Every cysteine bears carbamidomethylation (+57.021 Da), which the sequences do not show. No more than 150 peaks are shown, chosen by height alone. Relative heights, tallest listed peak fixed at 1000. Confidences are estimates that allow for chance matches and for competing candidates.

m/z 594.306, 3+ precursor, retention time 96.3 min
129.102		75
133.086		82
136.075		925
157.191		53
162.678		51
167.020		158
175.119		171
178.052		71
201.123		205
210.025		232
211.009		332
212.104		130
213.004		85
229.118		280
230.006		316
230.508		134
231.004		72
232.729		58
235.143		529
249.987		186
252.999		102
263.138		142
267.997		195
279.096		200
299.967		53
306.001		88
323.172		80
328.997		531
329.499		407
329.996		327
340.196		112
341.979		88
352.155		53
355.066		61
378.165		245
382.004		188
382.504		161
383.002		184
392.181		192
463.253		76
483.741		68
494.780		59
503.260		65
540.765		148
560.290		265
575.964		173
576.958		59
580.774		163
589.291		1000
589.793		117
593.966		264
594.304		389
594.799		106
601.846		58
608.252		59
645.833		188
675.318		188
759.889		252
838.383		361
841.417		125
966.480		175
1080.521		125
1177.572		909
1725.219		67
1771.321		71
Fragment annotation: y1 +R at 175.119, y4 +TFH at 560.290, y5 +D at 675.318, y6 +Y at 838.383, y7 +K at 966.480, y7 2+ at 483.741, y8 +N at 1080.521, y8 2+ at 540.765, y9 +P at 1177.572, y9 2+ at 589.291, y10 2+ +I at 645.833, y12 2+ +DI at 759.889, y13 2+ +Y at 841.417, b2 +VY at 263.138, b3 +D at 378.165, y9-NH3 2+ at 580.774, a2 at 235.143, prec 3+ at 594.304, internal DI-CO at 201.123, internal PN at 212.104, internal DI at 229.118, internal YD at 279.096, internal PNK at 340.196, internal YDI at 392.181, internal PNKY at 503.260, immonium Y at 136.075, y9 2+ 13C at 589.793
Suggested sequence: VYDIIPNKYDTFHR (prob. 0.99)
Modifications: none
Calculated monoisotopic mass: 1779.8944 Da
Matched intensity: 59%
From protein: NIPSNAP domain-containing protein (C3747_85g204, A0A2V2WKI6)
Location: 21-34
Protein's organism: Trypanosoma cruzi
Precursor neutral mass: 1779.896 Da

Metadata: Species listed for the study: Leishmania tarentolae and Trypanosoma cruzi cruzi. The sample was digested using trypsin. Acquisition instrument: Q Exactive.